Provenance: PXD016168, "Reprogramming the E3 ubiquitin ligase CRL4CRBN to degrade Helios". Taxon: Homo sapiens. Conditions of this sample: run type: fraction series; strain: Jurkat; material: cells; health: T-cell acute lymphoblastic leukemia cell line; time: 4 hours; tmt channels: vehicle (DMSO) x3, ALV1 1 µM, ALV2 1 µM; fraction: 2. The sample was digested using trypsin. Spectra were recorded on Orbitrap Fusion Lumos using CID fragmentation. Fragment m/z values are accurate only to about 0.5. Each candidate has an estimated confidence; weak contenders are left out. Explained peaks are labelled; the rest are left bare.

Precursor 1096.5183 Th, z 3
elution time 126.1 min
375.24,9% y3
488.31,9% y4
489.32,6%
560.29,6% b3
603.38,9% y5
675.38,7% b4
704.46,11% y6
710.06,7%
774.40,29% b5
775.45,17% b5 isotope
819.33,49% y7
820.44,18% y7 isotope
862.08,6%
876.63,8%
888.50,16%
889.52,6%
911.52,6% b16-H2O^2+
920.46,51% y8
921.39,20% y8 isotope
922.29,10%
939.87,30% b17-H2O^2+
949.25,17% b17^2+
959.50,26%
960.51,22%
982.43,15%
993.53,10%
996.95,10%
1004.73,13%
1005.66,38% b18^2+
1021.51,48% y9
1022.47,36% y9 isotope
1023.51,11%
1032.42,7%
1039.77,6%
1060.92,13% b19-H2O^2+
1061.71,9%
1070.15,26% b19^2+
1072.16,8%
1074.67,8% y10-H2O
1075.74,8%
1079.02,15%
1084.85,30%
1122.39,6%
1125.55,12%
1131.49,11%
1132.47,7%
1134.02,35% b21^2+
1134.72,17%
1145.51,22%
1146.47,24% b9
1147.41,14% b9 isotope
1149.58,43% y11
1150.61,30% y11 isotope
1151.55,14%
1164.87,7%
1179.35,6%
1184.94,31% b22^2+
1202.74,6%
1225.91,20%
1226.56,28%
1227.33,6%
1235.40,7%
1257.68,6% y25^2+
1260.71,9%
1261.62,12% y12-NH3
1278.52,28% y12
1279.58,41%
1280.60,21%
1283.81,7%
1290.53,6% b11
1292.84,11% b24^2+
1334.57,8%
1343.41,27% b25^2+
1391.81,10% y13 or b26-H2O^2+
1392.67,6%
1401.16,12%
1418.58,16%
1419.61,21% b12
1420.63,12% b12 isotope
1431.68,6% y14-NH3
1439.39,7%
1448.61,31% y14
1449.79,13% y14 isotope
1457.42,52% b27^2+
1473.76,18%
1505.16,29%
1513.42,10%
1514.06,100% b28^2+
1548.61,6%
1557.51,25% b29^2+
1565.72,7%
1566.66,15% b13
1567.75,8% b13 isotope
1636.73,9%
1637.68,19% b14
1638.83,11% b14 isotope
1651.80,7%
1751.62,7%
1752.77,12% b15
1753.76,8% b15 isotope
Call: (tmt)-TTQDVN(deam)AGEGSEFADSGIEGATTDTDLLSR, 40%; none of these, 60%